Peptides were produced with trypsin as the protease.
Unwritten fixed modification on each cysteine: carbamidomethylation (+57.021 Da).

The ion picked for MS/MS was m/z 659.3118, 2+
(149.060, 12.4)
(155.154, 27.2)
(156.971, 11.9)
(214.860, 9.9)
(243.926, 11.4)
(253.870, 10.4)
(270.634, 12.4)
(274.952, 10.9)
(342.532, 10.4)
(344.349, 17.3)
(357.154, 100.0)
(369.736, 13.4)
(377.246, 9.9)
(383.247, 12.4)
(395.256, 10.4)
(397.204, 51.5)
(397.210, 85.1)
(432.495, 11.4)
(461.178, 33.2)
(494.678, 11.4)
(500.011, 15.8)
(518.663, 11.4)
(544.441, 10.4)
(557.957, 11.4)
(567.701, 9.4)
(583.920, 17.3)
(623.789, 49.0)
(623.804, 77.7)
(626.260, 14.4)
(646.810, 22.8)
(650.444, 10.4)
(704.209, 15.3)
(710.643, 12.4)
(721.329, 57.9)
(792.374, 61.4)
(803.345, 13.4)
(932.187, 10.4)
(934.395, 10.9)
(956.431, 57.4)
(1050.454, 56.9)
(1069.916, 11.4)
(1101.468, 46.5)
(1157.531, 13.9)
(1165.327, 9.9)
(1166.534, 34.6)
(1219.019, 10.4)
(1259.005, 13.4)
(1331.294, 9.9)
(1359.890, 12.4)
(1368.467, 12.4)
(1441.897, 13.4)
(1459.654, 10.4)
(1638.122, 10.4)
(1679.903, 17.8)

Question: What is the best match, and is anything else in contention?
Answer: APVEEAFLY[Phospho]AK
ID confidence: almost certain, 99%

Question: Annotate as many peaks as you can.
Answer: b4 (397.21), y3 (461.18), y10++ (623.79), y5 (721.33), y6 (792.37), y8 (1050.45)

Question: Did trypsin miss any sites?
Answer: None present.

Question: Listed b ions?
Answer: b4.

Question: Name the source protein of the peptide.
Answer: Xaa-Pro aminopeptidase 3 (XPNPEP3, Q9NQH7), residues 275 to 285.

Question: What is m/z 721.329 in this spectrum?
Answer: m/z 721.329 is labelled y5, which refers to the last 5 residues (FLYAK), charge 1+.